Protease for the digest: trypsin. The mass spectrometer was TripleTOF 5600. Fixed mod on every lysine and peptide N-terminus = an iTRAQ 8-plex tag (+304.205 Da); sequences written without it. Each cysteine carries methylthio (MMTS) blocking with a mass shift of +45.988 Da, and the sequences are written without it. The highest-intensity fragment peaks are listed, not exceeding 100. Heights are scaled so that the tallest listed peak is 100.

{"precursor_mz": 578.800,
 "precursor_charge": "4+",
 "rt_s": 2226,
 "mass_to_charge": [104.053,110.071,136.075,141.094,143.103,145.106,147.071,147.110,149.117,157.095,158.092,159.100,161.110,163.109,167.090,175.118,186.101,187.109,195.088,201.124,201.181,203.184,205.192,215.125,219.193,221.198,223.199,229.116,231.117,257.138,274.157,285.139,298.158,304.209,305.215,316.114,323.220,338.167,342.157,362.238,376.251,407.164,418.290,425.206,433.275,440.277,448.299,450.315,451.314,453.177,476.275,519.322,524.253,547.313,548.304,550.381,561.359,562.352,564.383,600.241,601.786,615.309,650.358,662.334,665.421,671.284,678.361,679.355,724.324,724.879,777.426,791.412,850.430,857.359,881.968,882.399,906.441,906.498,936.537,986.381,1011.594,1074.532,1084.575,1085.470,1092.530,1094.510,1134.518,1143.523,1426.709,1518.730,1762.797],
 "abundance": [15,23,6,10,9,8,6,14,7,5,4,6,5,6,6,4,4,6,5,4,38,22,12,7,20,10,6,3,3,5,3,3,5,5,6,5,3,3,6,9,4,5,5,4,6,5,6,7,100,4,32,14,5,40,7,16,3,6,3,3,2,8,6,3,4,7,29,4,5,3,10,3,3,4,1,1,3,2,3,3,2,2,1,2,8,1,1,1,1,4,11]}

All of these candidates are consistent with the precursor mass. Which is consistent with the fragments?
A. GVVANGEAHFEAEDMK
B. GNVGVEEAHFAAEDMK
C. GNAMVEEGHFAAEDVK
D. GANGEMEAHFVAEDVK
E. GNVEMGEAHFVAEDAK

GNAMVEEGHFAAEDVK, listed as C. Count the b and y ions that match: 2 for A, 4 for B, 13 for C, 9 for D and 6 for E.

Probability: 0.99
Peak assignments: 104.05: imm M, 110.07: imm H, 195.09: int(GH), 201.12: int(VE-CO), 229.12: int(VE), 231.12: int(MV), 305.22: tag ion, 316.11: int(EEG), 342.16: int(GHF), 362.24: b1, 451.31: y1, 476.28: b2, 519.32: a3, 547.31: b3, 550.38: y2, 615.31: b9(2+), 650.36: a4, 665.42: y3, 678.36: b4, 777.43: b5, 936.54: y6, 1074.53: b8-H2O, 1092.53: b8, 1518.73: b12, 1762.80: b14